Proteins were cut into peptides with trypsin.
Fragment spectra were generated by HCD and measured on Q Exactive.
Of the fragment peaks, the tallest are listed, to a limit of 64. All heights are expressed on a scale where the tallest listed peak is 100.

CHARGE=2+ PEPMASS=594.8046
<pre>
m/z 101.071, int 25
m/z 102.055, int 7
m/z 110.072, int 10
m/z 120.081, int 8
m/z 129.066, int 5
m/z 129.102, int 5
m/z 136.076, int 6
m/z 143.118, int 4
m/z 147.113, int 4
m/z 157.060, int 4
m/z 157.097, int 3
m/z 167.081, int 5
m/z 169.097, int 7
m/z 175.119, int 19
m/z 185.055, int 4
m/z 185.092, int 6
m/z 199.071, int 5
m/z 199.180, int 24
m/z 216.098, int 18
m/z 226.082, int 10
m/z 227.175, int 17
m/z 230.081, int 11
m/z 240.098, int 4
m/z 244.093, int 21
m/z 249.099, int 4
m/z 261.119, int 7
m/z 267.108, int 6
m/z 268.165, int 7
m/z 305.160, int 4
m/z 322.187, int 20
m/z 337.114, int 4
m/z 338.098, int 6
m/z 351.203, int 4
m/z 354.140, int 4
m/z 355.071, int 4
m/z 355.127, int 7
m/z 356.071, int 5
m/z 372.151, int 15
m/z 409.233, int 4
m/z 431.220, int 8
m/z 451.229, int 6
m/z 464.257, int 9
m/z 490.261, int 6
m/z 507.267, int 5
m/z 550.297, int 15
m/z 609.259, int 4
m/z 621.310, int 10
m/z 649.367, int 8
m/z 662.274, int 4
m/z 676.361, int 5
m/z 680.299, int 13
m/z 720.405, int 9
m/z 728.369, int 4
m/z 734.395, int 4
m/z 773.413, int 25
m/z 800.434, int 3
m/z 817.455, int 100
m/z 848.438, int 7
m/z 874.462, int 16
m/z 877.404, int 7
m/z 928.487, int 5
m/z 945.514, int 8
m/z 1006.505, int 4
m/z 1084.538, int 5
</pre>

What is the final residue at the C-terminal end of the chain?
R (arginine).

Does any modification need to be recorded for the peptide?
No modifications to list.

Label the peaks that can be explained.
Q immonium = 101.071, E immonium = 102.055, F immonium = 120.081, int(PA) = 169.097, y1 = 175.119, a2 = 216.098, b2-H2O = 226.082, b2 = 244.093, int(PAV) = 268.165, y2-NH3 = 305.160, y2 = 322.187, b3-H2O = 354.140, b3-NH3 = 355.127, b3 = 372.151, y7++ = 409.233, y3 = 451.229, y8-H2O++ = 464.257, y4 = 550.297, y5 = 649.367, y6 = 720.405, y7-NH3 = 800.434, y7 = 817.455, y8-NH3 = 928.487, y8 = 945.514

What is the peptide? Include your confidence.
NEQPAVVEFR [99%]

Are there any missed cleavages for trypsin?
Missed sites: 0.

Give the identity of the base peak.
m/z 817.455 is due to y7, that is, the last 7 residues (PAVVEFR), charge 1+.

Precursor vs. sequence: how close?
m/z (calc) = 594.8040; error = +1.0 ppm.